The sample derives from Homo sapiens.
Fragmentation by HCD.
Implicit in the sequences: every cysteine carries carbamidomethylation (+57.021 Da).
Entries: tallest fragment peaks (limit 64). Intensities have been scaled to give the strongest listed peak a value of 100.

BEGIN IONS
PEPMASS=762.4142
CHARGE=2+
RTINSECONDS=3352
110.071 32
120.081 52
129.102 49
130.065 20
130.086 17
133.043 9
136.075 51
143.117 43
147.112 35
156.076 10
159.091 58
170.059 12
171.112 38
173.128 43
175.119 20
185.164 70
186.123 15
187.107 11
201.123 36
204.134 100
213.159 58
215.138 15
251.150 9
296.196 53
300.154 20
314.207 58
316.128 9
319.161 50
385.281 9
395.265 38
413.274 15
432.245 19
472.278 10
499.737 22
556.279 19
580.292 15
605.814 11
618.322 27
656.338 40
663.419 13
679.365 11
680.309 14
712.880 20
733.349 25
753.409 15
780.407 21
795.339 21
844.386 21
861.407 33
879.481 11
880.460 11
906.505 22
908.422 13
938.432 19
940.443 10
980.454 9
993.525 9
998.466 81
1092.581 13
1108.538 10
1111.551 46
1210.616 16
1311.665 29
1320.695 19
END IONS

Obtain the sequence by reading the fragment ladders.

Precursor at m/z 762.4142 and 2+, hence neutral mass 1522.814 Da.

y ladder, starting at 19.018 for water plus a proton, read from the C-terminus:
y1 147.112: +128.094 = K
y2 204.134: +57.022 = G
y3 319.161: +115.027 = perhaps D
y4 432.245: +113.084 = L/I
y5 618.322: +186.077 = W
y6 733.349: +115.027 = D
y7 861.407: +128.058 = Q
y8 998.466: +137.059 = H
y9 1111.551: +113.085 = L/I
y10 1210.616: +99.065 = V
y11 1311.665: +101.049 = T
Going from the last y ion to the whole peptide (MH+): 212.16 = possibly L/I + V (order not shown)

b ions: N-terminus first, starting mass one proton (1.007):
b2 213.159: +212.152 = possibly L/I + V (order not shown)
b3 314.207: +101.048 = T
b4 413.274: +99.067 = V
b6 663.419: +250.145 = possibly H + L/I (order not shown)
b8 906.505: +243.086 = possibly D + Q, or E + N, or G + W (order not shown)
b9 1092.581: +186.076 = W
b11 1320.695: +228.114 = possibly D + L/I, or E + V (order not shown)
Subtract the last b ion from the whole peptide (MH+, less water): 185.12 = possibly G + K (order not shown)

So far the sequence reads <212.152>TVLHQDWL<115.027>GK, with masses in place of the unread parts. Mass does not tell L from I, so L stands for either.

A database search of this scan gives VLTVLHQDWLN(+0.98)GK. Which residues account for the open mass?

VL accounts for the 212.152 gap (calc. 212.152).
N(+0.98) accounts for the 115.027 gap (calc. 115.027).
The peptide's calculated mass is 1522.814 Da.

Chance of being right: 99%
Assigned peaks:
- y1, 147.112
- y2, 204.134
- y3, 319.161
- y4, 432.245
- y5, 618.322
- y6, 733.349
- y7, 861.407
- y8, 998.466
- y8++, 499.737
- y9, 1111.551
- y9++, 556.279
- y10, 1210.616
- y10++, 605.814
- y11, 1311.665
- y11++, 656.338
- y12++, 712.880
- b2, 213.159
- b3, 314.207
- b4, 413.274
- b6, 663.419
- b8, 906.505
- b9, 1092.581
- b11, 1320.695
- y1-H2O, 129.102
- y1-NH3, 130.086
- y2-H2O, 186.123
- y2-NH3, 187.107
- y7-NH3, 844.386
- y8-H2O, 980.454
- b3-H2O, 296.196
- b4-H2O, 395.265
- a2, 185.164
- a4, 385.281
- precursor-H2O++, 753.409
- internal-TV-CO, 173.128
- internal-TV, 201.123
- internal-LT, 215.138
- internal-LH, 251.150
- H immonium, 110.071
- W immonium, 159.091